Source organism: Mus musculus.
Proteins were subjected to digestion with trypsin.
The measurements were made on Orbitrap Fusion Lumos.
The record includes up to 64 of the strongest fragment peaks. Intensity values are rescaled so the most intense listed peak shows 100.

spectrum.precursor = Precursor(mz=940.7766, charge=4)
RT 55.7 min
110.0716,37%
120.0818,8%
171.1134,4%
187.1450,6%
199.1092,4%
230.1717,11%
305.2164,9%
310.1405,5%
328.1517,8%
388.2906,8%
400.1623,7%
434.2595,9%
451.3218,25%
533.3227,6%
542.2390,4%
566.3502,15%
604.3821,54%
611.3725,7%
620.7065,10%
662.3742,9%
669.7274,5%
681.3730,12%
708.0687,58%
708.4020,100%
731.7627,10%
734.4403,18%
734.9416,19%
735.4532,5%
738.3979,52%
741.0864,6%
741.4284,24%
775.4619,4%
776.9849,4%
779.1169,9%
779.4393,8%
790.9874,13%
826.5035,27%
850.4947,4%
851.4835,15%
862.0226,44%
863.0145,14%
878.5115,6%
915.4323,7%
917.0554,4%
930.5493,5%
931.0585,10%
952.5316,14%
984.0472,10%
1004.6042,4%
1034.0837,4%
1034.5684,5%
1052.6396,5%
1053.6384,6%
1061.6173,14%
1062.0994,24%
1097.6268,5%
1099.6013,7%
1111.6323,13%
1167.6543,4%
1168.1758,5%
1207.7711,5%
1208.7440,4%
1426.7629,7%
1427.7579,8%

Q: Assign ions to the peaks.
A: {"y1 +K[+304.2071]": 451.32, "y2 +D": 566.35, "y3 +D": 681.37, "y4 +G": 738.40, "y5 +L": 851.48, "y6 +T": 952.53, "y7 +F": 1099.60, "y10 +PTE": 1426.76, "b1 +[+304.2071]-E": 434.26, "b2 +V": 533.32, "b3 +E": 662.37, "b4 +L": 775.46, "b5 +K[+304.2071]": 1207.77, "b5 2+": 604.38, "b7 2+ +PY": 734.44, "b8 2+ +I": 790.99, "b9 2+ +A": 826.50, "b10 2+ +A": 862.02, "b11 2+ +H": 930.55, "b11 3+": 620.71, "b12 3+ +F": 669.73, "b13 3+ +D": 708.07, "b14 3+ +V": 741.09, "internal LG": 171.11, "internal PT": 199.11, "internal PTE-H2O": 310.14, "internal PTE": 328.15, "internal HFD": 400.16, "Imm-H": 110.07, "Imm-F": 120.08, "tag ion": 305.22, "b13 3+ isotope": 708.40, "b7 2+ isotope": 734.94, "b11 2+ isotope": 931.06, "y10 isotope": 1427.76}

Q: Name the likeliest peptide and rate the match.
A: [+304.2071]-EVELK[+304.2071]PYIAAHFDVLPTEFTLGDDK[+304.2071] (prob. 0.99)